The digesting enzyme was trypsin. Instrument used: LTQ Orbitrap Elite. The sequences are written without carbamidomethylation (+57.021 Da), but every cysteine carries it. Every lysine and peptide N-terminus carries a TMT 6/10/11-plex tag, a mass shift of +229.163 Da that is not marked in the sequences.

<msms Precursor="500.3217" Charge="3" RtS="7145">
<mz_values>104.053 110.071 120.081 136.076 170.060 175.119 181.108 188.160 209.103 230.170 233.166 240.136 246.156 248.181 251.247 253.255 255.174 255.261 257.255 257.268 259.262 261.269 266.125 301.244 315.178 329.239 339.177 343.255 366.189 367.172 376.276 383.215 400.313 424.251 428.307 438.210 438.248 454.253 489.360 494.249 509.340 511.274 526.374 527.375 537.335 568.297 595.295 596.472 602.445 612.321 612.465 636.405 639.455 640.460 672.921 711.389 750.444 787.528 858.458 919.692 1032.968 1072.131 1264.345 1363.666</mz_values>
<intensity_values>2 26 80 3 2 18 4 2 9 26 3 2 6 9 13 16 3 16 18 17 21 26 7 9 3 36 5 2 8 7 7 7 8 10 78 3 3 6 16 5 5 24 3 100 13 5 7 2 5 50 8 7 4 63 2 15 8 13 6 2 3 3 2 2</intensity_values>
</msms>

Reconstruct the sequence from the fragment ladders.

A neutral mass of 1497.943 Da follows from the precursor at m/z 500.3217 with charge 3+.

Here is the y series, read from the C-terminus and starting from water plus a proton (19.018):
y1 376.276: +357.258 = K(+229.16)
y2 489.360: +113.084 = L/I
y3 602.445: +113.085 = L/I
Delta mass, final y ion to intact peptide (MH+): 896.51 = a stretch of undetermined residues

b series, read from the N-terminus, beginning at a proton (1.007):
b2 424.251: +423.244 = a gap, perhaps G + H, after taking off the terminal +229.16
b3 537.335: +113.084 = L/I
b4 636.405: +99.070 = V
b5 750.444: +114.039 = N

b 750.444 plus y 602.445 differs from the neutral mass plus two protons by 147.07 = F

The steps fix [423.244 Da]LVNFLLK, where a mass stands for residues that they leave open. L stands for leucine or isoleucine, which have the same mass.

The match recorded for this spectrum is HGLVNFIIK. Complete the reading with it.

[TMT6plex]-HG weighs 423.243, for the gap of 423.244.
The whole peptide comes to 1497.944 Da, against 1497.943 measured.

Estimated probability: 0.99
Annotated peaks:
| m/z | ion |
|---|---|
| 110.07 | imm. H |
| 120.08 | imm. F |
| 230.17 | whole tag |
| 376.28 | y1 |
| 424.25 | b2 |
| 489.36 | y2 |
| 509.34 | a3 |
| 537.34 | b3 |
| 602.45 | y3 |
| 636.41 | b4 |
| 750.44 | b5 |